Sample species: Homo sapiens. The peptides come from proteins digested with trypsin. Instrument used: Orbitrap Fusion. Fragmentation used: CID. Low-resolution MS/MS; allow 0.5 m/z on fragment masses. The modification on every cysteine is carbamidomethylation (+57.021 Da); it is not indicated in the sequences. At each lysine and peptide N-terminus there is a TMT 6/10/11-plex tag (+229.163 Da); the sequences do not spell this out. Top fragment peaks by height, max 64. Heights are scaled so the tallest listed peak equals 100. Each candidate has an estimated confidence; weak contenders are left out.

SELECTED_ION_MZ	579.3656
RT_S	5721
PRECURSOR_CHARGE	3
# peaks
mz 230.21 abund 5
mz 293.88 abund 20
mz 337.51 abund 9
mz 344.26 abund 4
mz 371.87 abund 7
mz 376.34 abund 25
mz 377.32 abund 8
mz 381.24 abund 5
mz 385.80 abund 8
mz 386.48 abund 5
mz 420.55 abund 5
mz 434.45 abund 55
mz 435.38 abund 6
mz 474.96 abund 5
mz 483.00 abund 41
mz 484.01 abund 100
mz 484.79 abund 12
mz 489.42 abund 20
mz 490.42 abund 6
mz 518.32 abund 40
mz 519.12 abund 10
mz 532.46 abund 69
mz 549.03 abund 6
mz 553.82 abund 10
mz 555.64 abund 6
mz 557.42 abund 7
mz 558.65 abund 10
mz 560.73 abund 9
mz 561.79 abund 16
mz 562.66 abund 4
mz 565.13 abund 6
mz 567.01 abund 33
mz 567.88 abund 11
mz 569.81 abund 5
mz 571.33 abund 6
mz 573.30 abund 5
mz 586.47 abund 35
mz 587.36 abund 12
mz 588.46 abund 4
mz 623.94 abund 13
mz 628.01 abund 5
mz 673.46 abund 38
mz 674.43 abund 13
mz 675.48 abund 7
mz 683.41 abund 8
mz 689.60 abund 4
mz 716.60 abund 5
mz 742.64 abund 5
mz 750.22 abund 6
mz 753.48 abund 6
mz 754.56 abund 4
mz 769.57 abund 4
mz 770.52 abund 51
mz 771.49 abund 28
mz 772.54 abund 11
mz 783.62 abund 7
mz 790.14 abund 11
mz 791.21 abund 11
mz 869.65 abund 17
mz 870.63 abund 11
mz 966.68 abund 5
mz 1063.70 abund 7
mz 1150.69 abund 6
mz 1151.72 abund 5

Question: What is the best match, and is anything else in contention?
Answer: REAALPPVSPLK (high)

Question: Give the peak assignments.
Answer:
* 293.88 = b3^2 or y3^2
* 337.51 = y4^2
* 376.34 = y1
* 377.32 = y1 M+1
* 385.80 = b5^2
* 434.45 = b6^2
* 483.00 = b7^2
* 484.01 = y7^2
* 489.42 = y2
* 490.42 = y2 M+1
* 532.46 = b8^2
* 567.01 = b9-18^2 or y9-18^2
* 586.47 = y3
* 587.36 = y3 M+1
* 673.46 = y4
* 674.43 = y4 M+1
* 753.48 = b5-17
* 770.52 = b5
* 771.49 = b5 M+1
* 772.54 = y5
* 869.65 = y6
* 870.63 = y6 M+1
* 966.68 = y7
* 1063.70 = b8
* 1150.69 = b9
* 1151.72 = b9 M+1